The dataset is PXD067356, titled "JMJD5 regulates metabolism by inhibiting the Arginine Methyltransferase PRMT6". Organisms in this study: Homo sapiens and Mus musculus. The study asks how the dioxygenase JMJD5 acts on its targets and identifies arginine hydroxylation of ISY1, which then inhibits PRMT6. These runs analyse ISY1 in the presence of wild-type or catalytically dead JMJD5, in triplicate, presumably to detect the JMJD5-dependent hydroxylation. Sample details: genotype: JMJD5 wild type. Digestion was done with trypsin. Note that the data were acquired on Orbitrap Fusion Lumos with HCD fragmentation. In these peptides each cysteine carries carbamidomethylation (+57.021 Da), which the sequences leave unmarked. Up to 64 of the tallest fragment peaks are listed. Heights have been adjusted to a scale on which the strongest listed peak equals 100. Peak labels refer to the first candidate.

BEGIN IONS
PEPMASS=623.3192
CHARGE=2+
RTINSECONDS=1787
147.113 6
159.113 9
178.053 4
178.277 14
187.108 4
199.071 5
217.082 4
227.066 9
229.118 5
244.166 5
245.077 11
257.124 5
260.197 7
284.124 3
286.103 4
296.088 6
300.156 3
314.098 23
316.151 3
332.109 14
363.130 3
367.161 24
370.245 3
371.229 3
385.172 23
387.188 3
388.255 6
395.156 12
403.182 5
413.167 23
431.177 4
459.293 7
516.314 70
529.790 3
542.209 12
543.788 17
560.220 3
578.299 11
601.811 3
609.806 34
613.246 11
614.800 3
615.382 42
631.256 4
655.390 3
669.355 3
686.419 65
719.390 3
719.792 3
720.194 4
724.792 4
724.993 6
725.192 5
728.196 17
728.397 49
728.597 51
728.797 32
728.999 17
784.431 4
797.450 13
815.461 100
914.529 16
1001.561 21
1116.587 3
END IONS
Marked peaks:
147.113 → y1
260.197 → y2
388.255 → y3
459.293 → y4
516.314 → y5
615.382 → y6
686.419 → y7
815.461 → y8
914.529 → y9
1001.561 → y10
1116.587 → y11
245.077 → b2
332.109 → b3
431.177 → b4
560.220 → b5
631.256 → b6
370.245 → y3-H2O
371.229 → y3-NH3
797.450 → y8-H2O
227.066 → b2-H2O
314.098 → b3-H2O
413.167 → b4-H2O
542.209 → b5-H2O
613.246 → b6-H2O
217.082 → a2
403.182 → a4
614.800 → parent-NH3++
159.113 → int SV-CO
187.108 → int SV
229.118 → int VE
257.124 → int GAQ
300.156 → int VEA
316.151 → int SVE
387.188 → int SVEA
Candidates: {"EDSVEAVGAQLK": "99%"}
Molecular formula: C52H88N14O21; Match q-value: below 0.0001; Neutral mass: 1244.624 Da; Order taken from the database: none